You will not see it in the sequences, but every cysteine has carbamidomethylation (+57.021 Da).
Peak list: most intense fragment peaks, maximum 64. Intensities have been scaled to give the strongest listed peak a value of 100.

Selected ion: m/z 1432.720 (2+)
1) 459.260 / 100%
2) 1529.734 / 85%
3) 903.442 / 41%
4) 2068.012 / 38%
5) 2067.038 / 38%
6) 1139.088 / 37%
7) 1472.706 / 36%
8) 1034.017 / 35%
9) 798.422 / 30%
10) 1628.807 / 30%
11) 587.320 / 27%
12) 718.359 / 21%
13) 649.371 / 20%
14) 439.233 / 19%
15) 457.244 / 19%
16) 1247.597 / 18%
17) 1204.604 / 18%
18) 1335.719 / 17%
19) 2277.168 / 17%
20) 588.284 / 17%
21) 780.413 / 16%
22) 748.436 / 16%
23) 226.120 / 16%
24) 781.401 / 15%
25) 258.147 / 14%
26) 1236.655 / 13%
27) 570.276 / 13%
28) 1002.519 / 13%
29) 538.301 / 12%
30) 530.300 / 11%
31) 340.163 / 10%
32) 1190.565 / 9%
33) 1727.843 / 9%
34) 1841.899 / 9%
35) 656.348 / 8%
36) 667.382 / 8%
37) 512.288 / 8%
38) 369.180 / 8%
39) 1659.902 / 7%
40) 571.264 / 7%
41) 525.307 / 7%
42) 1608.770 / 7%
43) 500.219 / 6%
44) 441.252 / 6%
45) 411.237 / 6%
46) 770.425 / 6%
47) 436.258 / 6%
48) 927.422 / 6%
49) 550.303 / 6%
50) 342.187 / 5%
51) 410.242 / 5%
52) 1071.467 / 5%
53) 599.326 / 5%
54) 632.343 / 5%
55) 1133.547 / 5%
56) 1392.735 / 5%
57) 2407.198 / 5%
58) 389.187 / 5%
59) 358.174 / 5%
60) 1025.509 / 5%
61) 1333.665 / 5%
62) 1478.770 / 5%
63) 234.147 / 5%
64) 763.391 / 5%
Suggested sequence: AQTGVMPLPQNVVGPQGGMVGQMGAPQSK [confident]
Modified residues: none | Matched intensity: 84% | Cleavages seen: 18 of 28 | Source protein: Stromal membrane-associated protein 1 (SMAP1, Q8IYB5) | Position in protein: 380-408 | Taxon: Homo sapiens
Fragment assignments:
234.147  y2
459.260  y4
530.300  y5
587.320  y6
718.359  y7
903.442  y9
1002.519  y10
1133.547  y11
1190.565  y12
1247.597  y13
1472.706  y15
1529.734  y16
1628.807  y17
1841.899  y19
2067.038  y21
1034.017  y21 2+
2277.168  y23
1139.088  y23 2+
1204.604  y24 2+
358.174  b4
457.244  b5
588.284  b6
798.422  b8
1236.655  b12
1335.719  b13
1392.735  b14
441.252  y4-H2O
512.288  y5-H2O
1025.509  y21-NH3 2+
340.163  b4-H2O
439.233  b5-H2O
570.276  b6-H2O
571.264  b6-NH3
780.413  b8-H2O
781.401  b8-NH3
770.425  a8
226.120  PQ internal
258.147  TGV internal
342.187  MPL internal
389.187  TGVM internal
436.258  PLPQ internal
538.301  PQNVV internal
550.303  PLPQN internal
649.371  PLPQNV internal

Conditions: Sample organism: Homo sapiens. Frag. method: HCD.